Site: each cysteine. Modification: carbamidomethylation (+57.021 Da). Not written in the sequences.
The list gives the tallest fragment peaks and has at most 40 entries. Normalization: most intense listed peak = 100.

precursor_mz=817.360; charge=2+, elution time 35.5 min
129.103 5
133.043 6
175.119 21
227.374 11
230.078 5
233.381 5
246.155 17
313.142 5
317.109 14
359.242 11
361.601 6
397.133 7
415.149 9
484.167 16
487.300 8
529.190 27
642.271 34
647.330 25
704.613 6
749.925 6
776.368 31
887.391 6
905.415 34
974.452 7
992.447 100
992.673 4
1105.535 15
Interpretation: [-17.0265]-QTSDNLSEECQLAR
Confidence in the match: 0.99
Competing matches: nothing close
Mods: cyclisation to pyroglutamate on the N-terminus
Monoisotopic mass: 1632.7050 Da
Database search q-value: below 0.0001
Protein match: Aftiphilin (AFTPH, Q6ULP2)
Organism: Homo sapiens
Precursor neutral mass: 1632.705 Da
Order taken from the database: Q1-D4
Explained peaks:
129.103 5 ?
133.043 6 imm(C(cam))
175.119 21 y1
227.374 11 ?
230.078 5 internal-DN
233.381 5 ?
246.155 17 y2
313.142 5 ?
317.109 14 internal-SDN
359.242 11 y3
361.601 6 ?
397.133 7 b4-H2O
415.149 9 b4
484.167 16 ?
487.300 8 y4
529.190 27 b5
642.271 34 b6
647.330 25 y5
704.613 6 ?
749.925 6 ?
776.368 31 y6
887.391 6 y7-H2O
905.415 34 y7
974.452 7 y8-H2O
992.447 100 y8
992.673 4 ?
1105.535 15 y9

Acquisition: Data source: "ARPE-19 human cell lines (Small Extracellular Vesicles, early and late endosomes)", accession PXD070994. This sample is of Homo sapiens origin. Experimental condition: strain: ARPE-19; material: late endosomes; genotype: wild type. The enzyme used for digestion was trypsin. The measurements were made on Q Exactive HF.